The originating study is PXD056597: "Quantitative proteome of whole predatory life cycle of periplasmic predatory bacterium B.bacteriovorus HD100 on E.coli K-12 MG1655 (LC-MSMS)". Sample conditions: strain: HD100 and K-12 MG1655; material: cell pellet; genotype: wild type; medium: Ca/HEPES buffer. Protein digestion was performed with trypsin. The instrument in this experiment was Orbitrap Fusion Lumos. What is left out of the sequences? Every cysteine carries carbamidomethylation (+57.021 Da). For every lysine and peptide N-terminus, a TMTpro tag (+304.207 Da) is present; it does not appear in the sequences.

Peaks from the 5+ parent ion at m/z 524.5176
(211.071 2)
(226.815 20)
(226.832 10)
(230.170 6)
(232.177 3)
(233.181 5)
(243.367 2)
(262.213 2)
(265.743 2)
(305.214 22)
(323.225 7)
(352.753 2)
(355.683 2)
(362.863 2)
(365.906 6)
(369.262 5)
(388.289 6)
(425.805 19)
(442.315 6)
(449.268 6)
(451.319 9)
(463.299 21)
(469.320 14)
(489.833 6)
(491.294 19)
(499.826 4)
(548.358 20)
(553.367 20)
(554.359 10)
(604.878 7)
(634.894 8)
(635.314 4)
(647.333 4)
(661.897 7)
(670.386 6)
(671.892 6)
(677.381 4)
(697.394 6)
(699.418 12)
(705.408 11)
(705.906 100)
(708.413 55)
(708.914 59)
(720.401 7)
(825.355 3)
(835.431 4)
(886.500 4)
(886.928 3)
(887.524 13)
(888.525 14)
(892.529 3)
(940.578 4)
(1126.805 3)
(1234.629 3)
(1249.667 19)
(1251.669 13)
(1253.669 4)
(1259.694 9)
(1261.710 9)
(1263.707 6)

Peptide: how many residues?
Length: 12 residues.

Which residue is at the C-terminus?
K = lysine.

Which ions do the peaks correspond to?
451.319 = y1, 442.315 = y2(2+), 499.826 = y3(2+), 548.358 = y4(2+), 365.906 = y4(3+), 705.906 = y7(2+), 425.805 = b2(2+), 489.833 = b3(2+), 554.359 = b4(2+), 604.878 = b5(2+), 661.897 = b6(2+), 697.394 = y7-17(2+), 305.214 = tag ion

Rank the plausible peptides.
{"LKQETNNSPDKK": "99%"}